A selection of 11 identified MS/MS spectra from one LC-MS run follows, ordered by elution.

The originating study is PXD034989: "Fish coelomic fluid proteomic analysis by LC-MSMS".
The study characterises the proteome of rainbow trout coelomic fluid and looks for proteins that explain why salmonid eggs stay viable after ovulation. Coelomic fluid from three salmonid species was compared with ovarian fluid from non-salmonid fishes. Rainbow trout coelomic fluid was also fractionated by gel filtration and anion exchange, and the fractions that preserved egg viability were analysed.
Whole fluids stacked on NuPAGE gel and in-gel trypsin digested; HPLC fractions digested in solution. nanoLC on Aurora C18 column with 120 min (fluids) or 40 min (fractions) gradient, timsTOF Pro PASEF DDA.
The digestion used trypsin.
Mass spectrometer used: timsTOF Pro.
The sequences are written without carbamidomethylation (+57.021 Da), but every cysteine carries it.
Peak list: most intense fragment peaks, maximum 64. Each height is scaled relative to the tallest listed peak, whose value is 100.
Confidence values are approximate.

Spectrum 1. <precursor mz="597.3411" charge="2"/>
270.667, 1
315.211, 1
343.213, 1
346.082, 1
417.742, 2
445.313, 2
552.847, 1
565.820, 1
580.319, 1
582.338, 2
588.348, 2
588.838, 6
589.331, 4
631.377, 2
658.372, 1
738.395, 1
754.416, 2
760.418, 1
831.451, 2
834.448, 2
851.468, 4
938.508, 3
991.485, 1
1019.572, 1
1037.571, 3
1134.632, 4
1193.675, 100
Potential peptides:
  RVSPPPISGGAR, 0.99
Theoretical neutral mass: 1192.6677 Da
Error: -0.0 ppm
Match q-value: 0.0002
Precursor neutral mass: 1192.668 Da
What each peak is:
754.42: y_8
851.47: y_9
938.51: y_10
1037.57: y_11
343.21: b_3
417.74: b_8^2+
1019.57: b_11
834.45: y_9-NH3
315.21: a_3
588.35: prec-H2O^2+
588.84: prec-NH3^2+
1193.68: prec

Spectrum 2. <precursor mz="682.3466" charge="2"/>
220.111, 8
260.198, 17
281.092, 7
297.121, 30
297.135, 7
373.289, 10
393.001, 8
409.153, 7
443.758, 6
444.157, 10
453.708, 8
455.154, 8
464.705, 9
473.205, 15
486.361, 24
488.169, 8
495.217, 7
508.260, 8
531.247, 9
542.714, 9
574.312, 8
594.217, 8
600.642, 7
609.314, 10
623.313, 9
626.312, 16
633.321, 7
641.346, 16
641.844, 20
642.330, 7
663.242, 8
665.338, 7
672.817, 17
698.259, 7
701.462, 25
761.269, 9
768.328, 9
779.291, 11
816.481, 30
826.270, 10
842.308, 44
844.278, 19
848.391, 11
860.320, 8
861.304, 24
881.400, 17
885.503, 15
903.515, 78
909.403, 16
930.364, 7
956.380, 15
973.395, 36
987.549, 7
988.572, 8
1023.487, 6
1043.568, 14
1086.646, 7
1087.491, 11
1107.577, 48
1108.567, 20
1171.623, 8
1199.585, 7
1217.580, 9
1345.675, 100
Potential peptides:
  QQGM(+15.99)SDNTIIIK, 0.99
Theoretical neutral mass: 1362.6813 Da
Error: -2.0 ppm
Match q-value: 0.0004
Precursor neutral mass: 1362.679 Da
What each peak is:
260.20: y_2
486.36: y_4
701.46: y_6
816.48: y_7
903.52: y_8
1107.58: y_10
663.24: b_6
1217.58: b_11
885.50: y_8-H2O
1043.57: y_10-CH4SO
609.31: y_11-H2O^2+
297.12: b_3-NH3
444.16: b_4-NH3
860.32: b_8-H2O
861.30: b_8-NH3
973.40: b_9-H2O
1087.49: b_10-NH3
1199.59: b_11-H2O

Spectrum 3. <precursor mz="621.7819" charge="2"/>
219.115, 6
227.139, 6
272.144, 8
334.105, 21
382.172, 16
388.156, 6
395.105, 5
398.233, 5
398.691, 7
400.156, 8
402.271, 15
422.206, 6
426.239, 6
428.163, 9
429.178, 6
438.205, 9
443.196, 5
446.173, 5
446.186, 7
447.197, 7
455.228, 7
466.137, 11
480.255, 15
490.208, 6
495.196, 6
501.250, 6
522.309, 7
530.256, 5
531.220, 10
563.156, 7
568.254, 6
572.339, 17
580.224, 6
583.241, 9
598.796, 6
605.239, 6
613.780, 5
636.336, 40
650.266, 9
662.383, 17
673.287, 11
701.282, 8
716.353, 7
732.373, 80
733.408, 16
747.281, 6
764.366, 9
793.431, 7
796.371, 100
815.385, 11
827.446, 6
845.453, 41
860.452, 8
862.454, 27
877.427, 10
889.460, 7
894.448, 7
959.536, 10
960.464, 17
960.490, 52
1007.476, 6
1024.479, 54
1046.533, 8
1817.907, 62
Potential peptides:
  SMDLCSM(+15.99)AALK, 0.99
Theoretical neutral mass: 1241.5454 Da
Error: +3.1 ppm
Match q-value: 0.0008
Precursor neutral mass: 1241.549 Da
What each peak is:
402.27: y_4
636.34: y_6
796.37: y_7
398.69: y_7^2+
455.23: y_8^2+
1024.48: y_9
334.11: b_3
447.20: b_4
572.34: y_6-CH4SO
732.37: y_7-CH4SO
845.45: y_8-CH4SO
429.18: b_4-H2O
395.11: internal CSM(+15.99)

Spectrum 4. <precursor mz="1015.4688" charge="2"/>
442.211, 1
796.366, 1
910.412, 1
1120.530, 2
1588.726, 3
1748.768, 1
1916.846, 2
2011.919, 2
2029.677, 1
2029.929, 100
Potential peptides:
  LPACPQENPNCDATTLTK, 0.90
Theoretical neutral mass: 2028.9245 Da
Error: -0.7 ppm
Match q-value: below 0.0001
Precursor neutral mass: 2028.923 Da
What each peak is:
1120.53: y_10
1588.73: y_14
1748.77: y_15
1916.85: y_17
442.21: b_4
796.37: b_7
910.41: b_8
2029.93: prec

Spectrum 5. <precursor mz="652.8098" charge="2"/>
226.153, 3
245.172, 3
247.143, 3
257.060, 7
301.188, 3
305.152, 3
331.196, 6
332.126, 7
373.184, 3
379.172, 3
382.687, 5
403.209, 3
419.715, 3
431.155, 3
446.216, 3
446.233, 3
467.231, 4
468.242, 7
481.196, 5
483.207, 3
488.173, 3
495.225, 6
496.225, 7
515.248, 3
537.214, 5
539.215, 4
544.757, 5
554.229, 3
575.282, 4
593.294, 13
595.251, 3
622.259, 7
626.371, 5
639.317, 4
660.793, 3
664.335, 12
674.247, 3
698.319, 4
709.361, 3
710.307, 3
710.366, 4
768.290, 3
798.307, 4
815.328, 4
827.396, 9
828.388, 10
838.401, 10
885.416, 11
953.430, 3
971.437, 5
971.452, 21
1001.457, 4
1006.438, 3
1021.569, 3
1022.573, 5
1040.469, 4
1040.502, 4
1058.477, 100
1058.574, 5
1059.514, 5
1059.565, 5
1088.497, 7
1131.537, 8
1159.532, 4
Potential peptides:
  FVSSGYAFDSPK, 0.99
Theoretical neutral mass: 1303.6085 Da
Error: -2.6 ppm
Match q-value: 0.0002
Precursor neutral mass: 1303.605 Da
What each peak is:
331.20: y_3
446.23: y_4
593.29: y_5
664.34: y_6
827.40: y_7
971.45: y_9
1058.48: y_10
247.14: b_2
226.15: y_2-H2O
575.28: y_5-H2O
953.43: y_9-H2O
1040.47: y_10-H2O

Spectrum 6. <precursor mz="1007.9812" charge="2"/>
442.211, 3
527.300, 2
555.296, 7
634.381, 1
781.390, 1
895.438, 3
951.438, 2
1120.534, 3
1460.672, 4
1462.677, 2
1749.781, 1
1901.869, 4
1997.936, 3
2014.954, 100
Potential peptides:
  LPACLPENPNCDATTLTK, 0.90
Theoretical neutral mass: 2013.9500 Da
Error: -1.0 ppm
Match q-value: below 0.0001
Precursor neutral mass: 2013.948 Da
What each peak is:
634.38: y_6
1120.53: y_10
1460.67: y_13
1901.87: y_17
951.44: y_17^2+
442.21: b_4
555.30: b_5
781.39: b_7
895.44: b_8
1749.78: b_16-H2O
527.30: a_5
2014.95: prec

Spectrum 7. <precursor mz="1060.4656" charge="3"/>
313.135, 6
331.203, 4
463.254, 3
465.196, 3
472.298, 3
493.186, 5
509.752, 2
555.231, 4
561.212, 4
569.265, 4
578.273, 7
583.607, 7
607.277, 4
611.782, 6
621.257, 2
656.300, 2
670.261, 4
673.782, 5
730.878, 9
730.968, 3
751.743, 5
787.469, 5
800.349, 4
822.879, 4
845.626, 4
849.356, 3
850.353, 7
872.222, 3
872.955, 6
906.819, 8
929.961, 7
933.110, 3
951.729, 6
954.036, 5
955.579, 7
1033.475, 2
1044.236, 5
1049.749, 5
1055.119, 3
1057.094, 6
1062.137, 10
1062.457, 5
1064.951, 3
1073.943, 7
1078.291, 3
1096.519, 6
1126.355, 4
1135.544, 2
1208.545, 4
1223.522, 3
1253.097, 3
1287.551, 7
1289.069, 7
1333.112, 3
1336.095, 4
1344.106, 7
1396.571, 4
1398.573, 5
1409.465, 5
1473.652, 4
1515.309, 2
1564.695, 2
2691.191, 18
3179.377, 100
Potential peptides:
  CGAGFIQDALGNCIDINECVSQTSPCHR, 0.90
Theoretical neutral mass: 3178.3689 Da
Error: +1.9 ppm
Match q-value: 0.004
Precursor neutral mass: 3178.375 Da
What each peak is:
569.27: y_4
656.30: y_5
1073.94: y_18^2+
1223.52: y_21^2+
1287.55: y_22^2+
1344.11: y_23^2+
493.19: b_5
849.36: b_8
1033.48: b_10
1064.95: y_18-H2O^2+
2691.19: b_25-NH3
3179.38: prec

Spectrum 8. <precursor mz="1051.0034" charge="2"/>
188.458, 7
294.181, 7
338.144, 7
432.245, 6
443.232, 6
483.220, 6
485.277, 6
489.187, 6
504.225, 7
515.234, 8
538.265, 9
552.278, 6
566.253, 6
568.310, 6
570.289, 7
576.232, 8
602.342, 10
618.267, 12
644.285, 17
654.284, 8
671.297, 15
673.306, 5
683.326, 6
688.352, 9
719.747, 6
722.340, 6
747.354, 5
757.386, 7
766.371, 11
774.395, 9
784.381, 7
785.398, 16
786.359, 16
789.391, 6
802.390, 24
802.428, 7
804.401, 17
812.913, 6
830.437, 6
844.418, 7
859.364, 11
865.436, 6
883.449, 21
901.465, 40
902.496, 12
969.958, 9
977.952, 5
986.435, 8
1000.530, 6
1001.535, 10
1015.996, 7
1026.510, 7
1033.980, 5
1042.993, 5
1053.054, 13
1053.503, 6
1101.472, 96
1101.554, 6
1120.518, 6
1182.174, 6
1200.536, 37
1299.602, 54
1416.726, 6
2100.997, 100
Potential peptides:
  AGGDSTSLLVVDAESEEFFK, 0.90
Theoretical neutral mass: 2099.9899 Da
Error: +1.1 ppm
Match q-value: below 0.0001
Precursor neutral mass: 2099.992 Da
What each peak is:
294.18: y_2
570.29: y_4
786.36: y_6
986.44: y_8
1101.47: y_9
1200.54: y_10
1299.60: y_11
489.19: b_6
576.23: b_7
802.39: b_9
901.47: b_10
1000.53: b_11
552.28: y_4-H2O
977.95: y_18-H2O^2+
671.30: b_8-H2O
784.38: b_9-H2O
883.45: b_10-H2O
774.40: a_9
2101.00: prec

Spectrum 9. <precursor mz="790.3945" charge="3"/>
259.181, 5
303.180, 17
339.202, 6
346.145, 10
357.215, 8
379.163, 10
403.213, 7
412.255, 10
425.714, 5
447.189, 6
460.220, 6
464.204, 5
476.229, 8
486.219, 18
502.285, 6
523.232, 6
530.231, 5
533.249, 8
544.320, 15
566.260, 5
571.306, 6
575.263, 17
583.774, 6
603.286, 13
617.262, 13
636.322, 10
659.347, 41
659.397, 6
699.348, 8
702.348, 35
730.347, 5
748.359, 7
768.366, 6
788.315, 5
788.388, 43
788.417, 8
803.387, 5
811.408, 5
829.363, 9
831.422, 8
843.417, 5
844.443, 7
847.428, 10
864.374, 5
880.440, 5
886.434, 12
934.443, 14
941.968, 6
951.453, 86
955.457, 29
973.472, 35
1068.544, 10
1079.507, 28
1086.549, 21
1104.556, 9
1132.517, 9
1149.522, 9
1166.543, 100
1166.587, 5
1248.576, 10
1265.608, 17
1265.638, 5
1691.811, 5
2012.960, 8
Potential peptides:
  AATIMDVTTSLVSQYEDQLQR, 0.99
Theoretical neutral mass: 2368.1580 Da
Error: +1.5 ppm
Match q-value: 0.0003
Precursor neutral mass: 2368.162 Da
What each peak is:
303.18: y_2
544.32: y_4
659.35: y_5
788.39: y_6
951.45: y_7
476.23: y_7^2+
1079.51: y_8
1166.54: y_9
583.77: y_9^2+
1265.61: y_10
2012.96: y_17
357.22: b_4
603.29: b_6
702.35: b_7
803.39: b_8
1104.56: b_11
1149.52: y_9-NH3
575.26: y_9-NH3^2+
1248.58: y_10-NH3
339.20: b_4-H2O
886.43: b_9-H2O
973.47: b_10-H2O
1086.55: b_11-H2O
346.15: internal MDV
379.16: internal SQY
447.19: internal MDVT
486.22: internal EDQL

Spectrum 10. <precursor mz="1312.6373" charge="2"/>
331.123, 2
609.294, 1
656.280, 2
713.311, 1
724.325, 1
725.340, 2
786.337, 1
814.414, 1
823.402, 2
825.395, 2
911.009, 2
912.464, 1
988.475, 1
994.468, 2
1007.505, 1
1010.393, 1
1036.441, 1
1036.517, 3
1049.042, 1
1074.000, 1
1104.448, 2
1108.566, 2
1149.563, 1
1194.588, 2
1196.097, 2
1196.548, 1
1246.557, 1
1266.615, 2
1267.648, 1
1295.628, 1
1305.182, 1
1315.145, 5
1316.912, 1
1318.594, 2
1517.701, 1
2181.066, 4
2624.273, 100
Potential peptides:
  ISQDPDFLEEALASTIAVDDFTAR, 0.90
Theoretical neutral mass: 2623.2653 Da
Error: -2.0 ppm
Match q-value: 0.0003
Precursor neutral mass: 2623.260 Da
What each peak is:
609.29: y_5
724.33: y_6
823.40: y_7
1007.51: y_9
1108.57: y_10
1266.62: y_12
2181.07: y_20
656.28: b_6
786.34: b_7-NH3
2624.27: prec

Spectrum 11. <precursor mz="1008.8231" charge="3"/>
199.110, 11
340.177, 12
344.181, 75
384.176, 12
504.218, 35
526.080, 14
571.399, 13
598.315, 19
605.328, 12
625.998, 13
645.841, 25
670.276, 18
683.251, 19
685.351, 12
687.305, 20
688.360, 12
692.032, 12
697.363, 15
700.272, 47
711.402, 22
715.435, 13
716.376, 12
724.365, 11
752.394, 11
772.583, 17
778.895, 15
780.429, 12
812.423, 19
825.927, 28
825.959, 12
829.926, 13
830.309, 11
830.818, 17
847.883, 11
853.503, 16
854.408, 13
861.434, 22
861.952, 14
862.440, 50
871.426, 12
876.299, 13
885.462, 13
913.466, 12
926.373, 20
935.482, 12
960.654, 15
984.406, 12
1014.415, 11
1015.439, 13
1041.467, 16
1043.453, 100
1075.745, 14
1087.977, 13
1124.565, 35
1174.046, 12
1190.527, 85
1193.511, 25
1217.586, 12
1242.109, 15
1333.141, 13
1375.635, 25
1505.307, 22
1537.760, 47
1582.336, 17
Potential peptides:
  FTQFSLETGILADNIAIFPQNAECPEV, 0.90
Theoretical neutral mass: 3023.4586 Da
Error: -3.7 ppm
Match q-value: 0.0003
Precursor neutral mass: 3023.447 Da
What each peak is:
344.18: y_3
504.22: y_4
1043.45: y_9
1190.53: y_10
724.37: b_6
1124.57: b_10
1537.76: b_14
700.27: internal PQNAEC